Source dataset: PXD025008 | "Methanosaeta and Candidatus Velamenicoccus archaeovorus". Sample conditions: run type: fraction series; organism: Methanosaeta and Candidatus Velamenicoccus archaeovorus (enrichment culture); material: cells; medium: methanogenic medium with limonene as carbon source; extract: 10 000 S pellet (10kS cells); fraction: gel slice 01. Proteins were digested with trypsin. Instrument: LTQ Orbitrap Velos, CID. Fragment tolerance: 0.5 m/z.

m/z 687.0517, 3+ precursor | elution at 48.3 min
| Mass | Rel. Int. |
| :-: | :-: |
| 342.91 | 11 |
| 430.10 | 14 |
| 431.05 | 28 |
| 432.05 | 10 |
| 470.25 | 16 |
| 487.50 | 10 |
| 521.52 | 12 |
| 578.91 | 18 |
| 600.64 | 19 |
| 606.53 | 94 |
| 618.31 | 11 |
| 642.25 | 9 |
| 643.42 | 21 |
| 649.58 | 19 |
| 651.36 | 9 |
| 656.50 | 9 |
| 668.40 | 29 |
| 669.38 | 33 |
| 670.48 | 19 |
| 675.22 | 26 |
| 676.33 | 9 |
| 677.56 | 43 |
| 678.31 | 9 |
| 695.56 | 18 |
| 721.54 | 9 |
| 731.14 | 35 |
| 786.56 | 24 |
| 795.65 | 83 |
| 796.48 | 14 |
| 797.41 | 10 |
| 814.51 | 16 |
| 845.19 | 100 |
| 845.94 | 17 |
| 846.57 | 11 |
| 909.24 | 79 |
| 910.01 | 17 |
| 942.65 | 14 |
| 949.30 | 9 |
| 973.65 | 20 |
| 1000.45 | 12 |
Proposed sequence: IEKVEAPFGDKNLILSTGK - 90%
Molecular formula: C93H155N23O29 | Theoretical neutral mass: 2058.1361 Da | Intensity explained: 51% | Bond coverage: 8 of 18 | Measured neutral mass: 2058.133 Da | Residues whose order the peaks leave open: P7-D10, K11-L13, I14-K19
Peak labels: 618.31 (y6) | 487.50 (y9++) | 695.56 (y13++) | 731.14 (y14++) | 795.65 (y15++) | 845.19 (y16++) | 909.24 (y17++) | 606.53 (y17+++) | 649.58 (y18+++) | 470.25 (b4) | 721.54 (b13++) | 973.65 (y9 or y18++)